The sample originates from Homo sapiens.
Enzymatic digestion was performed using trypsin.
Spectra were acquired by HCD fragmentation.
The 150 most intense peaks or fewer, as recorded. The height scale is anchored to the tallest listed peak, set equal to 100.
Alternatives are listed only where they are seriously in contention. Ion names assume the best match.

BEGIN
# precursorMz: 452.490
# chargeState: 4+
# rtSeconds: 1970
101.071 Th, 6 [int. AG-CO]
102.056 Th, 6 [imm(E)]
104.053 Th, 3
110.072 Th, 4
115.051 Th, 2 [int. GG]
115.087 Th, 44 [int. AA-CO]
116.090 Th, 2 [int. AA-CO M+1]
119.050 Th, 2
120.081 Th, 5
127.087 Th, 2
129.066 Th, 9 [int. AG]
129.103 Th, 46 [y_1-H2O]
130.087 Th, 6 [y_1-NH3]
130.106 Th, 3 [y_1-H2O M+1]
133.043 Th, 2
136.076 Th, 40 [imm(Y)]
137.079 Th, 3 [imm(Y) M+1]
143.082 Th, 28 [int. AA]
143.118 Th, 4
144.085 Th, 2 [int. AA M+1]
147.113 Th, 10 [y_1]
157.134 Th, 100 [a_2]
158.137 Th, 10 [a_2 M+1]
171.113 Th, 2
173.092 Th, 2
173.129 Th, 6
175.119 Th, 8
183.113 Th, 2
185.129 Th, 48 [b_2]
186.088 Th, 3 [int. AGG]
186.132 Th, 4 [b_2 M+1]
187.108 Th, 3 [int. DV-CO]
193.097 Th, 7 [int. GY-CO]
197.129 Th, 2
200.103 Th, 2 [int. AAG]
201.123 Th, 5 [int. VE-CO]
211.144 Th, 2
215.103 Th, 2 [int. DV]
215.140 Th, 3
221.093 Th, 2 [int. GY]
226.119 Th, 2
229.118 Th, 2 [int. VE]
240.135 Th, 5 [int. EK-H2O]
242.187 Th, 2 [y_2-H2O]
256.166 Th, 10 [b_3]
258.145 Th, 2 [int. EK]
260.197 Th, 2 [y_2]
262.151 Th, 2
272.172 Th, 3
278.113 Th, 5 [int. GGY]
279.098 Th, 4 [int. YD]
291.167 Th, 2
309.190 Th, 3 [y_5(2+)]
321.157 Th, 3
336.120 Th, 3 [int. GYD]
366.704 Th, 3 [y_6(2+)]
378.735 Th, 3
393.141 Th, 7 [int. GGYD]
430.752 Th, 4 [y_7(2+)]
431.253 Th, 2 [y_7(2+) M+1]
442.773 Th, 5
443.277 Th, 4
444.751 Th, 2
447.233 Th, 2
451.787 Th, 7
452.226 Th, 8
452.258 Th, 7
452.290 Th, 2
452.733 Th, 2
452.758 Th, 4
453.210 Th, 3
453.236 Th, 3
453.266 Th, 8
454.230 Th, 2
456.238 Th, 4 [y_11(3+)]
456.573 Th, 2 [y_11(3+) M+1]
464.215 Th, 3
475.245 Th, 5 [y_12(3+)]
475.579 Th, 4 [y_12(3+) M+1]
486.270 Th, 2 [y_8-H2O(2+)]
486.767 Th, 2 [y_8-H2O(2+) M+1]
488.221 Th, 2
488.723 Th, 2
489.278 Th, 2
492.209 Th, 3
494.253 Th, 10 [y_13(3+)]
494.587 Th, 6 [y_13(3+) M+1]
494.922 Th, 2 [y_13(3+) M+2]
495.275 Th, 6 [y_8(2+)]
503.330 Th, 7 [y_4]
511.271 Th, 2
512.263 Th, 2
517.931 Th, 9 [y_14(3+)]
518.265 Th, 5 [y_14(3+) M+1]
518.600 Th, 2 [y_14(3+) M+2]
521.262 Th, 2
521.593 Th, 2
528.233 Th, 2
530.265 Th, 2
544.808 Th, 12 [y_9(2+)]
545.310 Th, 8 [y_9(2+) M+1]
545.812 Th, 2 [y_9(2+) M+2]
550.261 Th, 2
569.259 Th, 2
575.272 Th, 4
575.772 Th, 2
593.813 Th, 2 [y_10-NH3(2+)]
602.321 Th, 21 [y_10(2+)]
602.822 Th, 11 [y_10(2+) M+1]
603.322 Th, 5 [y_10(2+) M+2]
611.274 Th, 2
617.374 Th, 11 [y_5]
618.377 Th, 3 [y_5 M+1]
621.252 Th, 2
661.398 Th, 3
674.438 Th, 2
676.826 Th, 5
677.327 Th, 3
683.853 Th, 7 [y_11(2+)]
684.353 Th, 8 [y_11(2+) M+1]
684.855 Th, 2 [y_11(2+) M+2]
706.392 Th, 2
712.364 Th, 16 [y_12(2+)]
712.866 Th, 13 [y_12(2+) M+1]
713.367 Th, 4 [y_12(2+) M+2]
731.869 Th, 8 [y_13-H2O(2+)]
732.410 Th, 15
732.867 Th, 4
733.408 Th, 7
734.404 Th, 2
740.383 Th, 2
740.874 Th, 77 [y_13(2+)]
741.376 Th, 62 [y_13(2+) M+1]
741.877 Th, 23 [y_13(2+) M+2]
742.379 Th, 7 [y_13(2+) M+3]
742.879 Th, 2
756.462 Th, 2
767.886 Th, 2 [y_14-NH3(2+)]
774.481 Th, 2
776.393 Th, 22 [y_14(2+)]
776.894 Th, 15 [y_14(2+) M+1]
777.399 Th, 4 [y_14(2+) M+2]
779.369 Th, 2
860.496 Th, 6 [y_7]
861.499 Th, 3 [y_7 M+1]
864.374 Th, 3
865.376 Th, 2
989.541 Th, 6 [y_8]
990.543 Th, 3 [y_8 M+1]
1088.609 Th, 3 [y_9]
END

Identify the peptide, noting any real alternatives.
ALAAGGYDVEKN[+0.9840]NSRIK, secure